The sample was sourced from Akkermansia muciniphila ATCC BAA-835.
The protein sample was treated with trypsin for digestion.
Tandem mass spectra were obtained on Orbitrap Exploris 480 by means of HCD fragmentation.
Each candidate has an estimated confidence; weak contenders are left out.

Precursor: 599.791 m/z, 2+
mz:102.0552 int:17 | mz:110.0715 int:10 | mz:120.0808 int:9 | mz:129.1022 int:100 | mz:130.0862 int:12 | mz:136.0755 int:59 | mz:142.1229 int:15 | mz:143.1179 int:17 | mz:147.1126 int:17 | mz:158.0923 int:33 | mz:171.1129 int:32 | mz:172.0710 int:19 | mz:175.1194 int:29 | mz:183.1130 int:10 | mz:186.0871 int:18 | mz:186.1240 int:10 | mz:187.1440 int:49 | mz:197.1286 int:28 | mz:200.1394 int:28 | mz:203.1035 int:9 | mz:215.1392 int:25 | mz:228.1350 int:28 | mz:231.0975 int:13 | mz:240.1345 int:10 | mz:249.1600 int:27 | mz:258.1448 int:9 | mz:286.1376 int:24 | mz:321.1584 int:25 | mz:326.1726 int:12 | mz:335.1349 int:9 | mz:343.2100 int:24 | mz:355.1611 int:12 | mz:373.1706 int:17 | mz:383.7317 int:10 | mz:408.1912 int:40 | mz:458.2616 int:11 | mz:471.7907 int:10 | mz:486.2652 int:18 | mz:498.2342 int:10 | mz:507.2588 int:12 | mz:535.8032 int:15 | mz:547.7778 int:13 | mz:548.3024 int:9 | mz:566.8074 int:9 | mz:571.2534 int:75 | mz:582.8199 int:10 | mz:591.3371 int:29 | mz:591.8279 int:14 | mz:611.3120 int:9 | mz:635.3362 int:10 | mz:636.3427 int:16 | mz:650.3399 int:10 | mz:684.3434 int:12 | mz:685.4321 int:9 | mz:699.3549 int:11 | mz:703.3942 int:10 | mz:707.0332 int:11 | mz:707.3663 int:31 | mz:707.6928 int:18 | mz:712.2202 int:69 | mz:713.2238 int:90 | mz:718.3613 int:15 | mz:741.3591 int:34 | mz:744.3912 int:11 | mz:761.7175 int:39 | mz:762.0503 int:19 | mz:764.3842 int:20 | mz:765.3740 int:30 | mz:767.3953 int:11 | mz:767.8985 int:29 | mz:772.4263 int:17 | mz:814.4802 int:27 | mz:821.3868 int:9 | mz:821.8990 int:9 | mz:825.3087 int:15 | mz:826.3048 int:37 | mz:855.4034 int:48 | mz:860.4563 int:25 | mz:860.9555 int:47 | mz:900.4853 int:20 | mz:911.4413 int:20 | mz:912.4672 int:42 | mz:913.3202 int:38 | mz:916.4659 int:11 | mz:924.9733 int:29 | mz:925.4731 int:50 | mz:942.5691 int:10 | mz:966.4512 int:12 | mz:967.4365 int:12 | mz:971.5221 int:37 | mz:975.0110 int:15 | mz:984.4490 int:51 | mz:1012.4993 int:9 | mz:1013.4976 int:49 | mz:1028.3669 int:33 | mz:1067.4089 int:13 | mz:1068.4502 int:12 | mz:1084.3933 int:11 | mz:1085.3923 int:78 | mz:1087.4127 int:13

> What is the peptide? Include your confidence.
ITENGIYSC(pam)K, probability 90%

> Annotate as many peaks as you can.
129.1022 y1-H2O | 571.2534 y4 | 136.0755 immonium Y | 984.4490 y8 | 187.1440 a2 | 855.4034 y7 | 408.1912 y3 | 741.3591 y6 | 197.1286 b2-H2O | 321.1584 y2 | 215.1392 b2 | 147.1126 y1 | 102.0552 immonium E | 130.0862 y1-NH3 | 684.3434 y5 | 326.1726 b3-H2O